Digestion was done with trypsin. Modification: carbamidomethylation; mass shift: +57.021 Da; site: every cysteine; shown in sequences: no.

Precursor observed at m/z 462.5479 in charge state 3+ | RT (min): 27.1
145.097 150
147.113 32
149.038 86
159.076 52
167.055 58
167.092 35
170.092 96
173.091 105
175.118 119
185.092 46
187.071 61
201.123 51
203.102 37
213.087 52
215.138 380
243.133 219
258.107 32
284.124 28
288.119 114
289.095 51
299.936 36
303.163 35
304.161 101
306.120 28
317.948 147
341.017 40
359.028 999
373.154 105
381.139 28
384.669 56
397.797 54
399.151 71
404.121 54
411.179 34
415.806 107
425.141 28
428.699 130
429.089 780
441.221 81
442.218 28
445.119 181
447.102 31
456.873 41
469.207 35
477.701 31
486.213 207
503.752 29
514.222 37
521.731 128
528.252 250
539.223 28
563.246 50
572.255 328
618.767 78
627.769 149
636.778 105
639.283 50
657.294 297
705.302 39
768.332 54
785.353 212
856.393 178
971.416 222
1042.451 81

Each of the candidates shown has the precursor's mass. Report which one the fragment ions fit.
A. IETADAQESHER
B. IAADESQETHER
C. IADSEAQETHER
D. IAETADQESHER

A. b and y ion matches: 15 for A, 4 for B, 4 for C and 9 for D.

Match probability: 0.99
Matched peaks:
145.10  TA-CO internal
159.08  AD-CO internal
173.09  TA internal
175.12  y1
187.07  AD internal
215.14  a2
243.13  b2
258.11  QE internal
288.12  TAD internal
304.16  y2
384.67  y6-NH3²⁺
428.70  y7²⁺
441.22  y3
456.87  parent-NH3³⁺
477.70  y8-NH3²⁺
486.21  y8²⁺
521.73  y9²⁺
528.25  y4
563.25  y10-H2O²⁺
572.26  y10²⁺
627.77  y11-H2O²⁺
636.78  y11²⁺
639.28  y5-H2O
657.29  y5
768.33  y6-NH3
785.35  y6
856.39  y7
971.42  y8
1042.45  y9